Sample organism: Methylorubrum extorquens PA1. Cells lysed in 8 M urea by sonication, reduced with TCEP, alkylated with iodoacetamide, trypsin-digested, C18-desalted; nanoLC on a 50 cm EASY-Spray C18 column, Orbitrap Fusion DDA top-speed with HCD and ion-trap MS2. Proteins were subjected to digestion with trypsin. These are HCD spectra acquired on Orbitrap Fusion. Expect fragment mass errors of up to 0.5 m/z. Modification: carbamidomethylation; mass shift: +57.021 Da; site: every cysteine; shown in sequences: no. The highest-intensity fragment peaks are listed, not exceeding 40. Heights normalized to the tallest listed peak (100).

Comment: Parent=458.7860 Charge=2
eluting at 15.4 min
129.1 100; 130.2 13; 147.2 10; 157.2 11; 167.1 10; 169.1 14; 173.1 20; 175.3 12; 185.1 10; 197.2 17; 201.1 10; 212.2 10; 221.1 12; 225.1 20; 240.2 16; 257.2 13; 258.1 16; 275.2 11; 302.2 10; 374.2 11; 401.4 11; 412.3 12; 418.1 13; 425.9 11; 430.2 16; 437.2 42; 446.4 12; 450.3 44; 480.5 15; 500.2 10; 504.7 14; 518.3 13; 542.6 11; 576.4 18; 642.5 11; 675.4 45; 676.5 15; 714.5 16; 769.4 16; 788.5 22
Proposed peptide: KIVAMVQK (prob. 0.99)
Elemental formula: C41H77N11O10S; Theoretical neutral mass: 915.5576 Da; Precursor error: -0.1 ppm; Matched intensity: 43%; Bonds covered: 7 of 7; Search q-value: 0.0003; Source protein: RNA polymerase sigma factor RpoD (rpoD, A0A2N9AYB8); Observed mass: 915.557 Da; Stretches of unproven order: none
Assigned peaks:
- 129.1: y1-H2O
- 147.2: y1
- 225.1: b2-NH3
- 257.2: y2-H2O
- 258.1: y2-NH3
- 275.2: y2
- 374.2: y3
- 412.3: b4
- 576.4: y5
- 642.5: b6
- 675.4: y6
- 676.5: y6 13C
- 788.5: y7